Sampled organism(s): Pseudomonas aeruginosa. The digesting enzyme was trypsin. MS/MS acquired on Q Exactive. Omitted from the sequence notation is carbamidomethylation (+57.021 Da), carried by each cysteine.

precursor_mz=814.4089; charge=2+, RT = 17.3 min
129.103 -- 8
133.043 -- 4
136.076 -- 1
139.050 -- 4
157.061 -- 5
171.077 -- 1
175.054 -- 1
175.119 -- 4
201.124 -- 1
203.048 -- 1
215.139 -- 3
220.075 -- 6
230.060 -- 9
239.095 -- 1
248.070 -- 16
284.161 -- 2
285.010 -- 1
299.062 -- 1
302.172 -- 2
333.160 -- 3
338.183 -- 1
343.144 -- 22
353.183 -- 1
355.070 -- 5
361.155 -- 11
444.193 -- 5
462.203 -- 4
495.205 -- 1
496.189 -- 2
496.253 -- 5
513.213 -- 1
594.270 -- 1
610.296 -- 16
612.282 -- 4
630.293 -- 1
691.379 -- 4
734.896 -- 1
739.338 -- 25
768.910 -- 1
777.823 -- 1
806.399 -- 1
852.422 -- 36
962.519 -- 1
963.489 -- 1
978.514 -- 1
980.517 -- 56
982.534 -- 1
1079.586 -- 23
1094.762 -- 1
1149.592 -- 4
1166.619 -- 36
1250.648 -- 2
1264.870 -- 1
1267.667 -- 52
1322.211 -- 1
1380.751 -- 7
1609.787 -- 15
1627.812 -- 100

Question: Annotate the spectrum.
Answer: a1 = 133.04, immonium Y = 136.08, y1 = 175.12, int SI = 201.12, int IT = 215.14, a2 = 220.08, b2-H2O = 230.06, b2 = 248.07, int SIT-H2O = 284.16, int SIT = 302.17, a3 = 333.16, y2 = 338.18, b3-H2O = 343.14, b3 = 361.16, b4-H2O = 444.19, b4 = 462.20, y4 = 496.25, y5 = 610.30, b6-H2O = 630.29, y6 = 739.34, y7 = 852.42, y8-NH3 = 963.49, y8 = 980.52, y9 = 1079.59, y10-NH3 = 1149.59, y10 = 1166.62, y11-NH3 = 1250.65, y11 = 1267.67, y12 = 1380.75, precursor = 1627.81

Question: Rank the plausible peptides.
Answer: CSITSVKLENGTYR
Chance of being right: 0.99
Close rivals: none close

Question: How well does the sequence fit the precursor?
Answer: By calculation the m/z is 814.4091, which means an error of -0.2 ppm.

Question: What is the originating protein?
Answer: Chitin-binding protein CbpD (cbpD, Q9I589), residues 160 to 173.

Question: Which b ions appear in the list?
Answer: b2, b3 and b4.

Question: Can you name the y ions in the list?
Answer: y1, y2, y4, y5, y6, y7, y8, y9, y10, y11 and y12.